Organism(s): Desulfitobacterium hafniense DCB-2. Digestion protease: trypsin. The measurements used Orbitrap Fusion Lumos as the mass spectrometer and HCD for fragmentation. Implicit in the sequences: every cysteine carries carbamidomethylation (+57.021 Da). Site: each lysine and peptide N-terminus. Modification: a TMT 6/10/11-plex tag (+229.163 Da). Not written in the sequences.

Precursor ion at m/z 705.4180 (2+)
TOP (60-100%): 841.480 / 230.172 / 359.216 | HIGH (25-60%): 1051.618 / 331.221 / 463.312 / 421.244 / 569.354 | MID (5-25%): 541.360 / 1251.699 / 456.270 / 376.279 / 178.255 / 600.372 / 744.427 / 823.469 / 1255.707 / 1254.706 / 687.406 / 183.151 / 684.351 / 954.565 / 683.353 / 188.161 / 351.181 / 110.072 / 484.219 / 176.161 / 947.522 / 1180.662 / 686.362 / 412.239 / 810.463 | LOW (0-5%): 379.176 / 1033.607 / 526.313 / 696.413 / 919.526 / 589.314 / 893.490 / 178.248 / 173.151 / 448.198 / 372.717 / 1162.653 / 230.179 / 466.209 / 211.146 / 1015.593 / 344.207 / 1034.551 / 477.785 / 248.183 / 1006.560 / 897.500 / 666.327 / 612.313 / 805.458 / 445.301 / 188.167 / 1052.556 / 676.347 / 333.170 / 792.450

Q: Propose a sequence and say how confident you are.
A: EPLPGSHSK, probability 0.99

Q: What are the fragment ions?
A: {"110.072": "imm. H", "183.151": "internal PL-CO", "211.146": "internal PL", "230.172": "whole tag", "331.221": "a(1)", "344.207": "y(4)++", "359.216": "b(1)", "372.717": "y(5)++", "376.279": "y(1)", "379.176": "internal PGSH", "412.239": "y(6)-H2O++", "421.244": "y(6)++", "445.301": "y(2)-H2O", "456.270": "b(2)", "463.312": "y(2)", "466.209": "internal PGSHS", "477.785": "y(7)++", "526.313": "y(8)++", "541.360": "a(3)", "569.354": "b(3)", "589.314": "internal PLPGSH", "600.372": "y(3)", "687.406": "y(4)", "696.413": "prec-H2O++", "744.427": "y(5)", "792.450": "b(6)-H2O", "810.463": "b(6)", "823.469": "y(6)-H2O", "841.480": "y(6)", "919.526": "a(7)", "947.522": "b(7)", "954.565": "y(7)", "1006.560": "a(8)", "1033.607": "y(8)-H2O", "1034.551": "b(8)", "1051.618": "y(8)"}

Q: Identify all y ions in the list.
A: y1, y2, y3, y4, y5, y6, y7 and y8.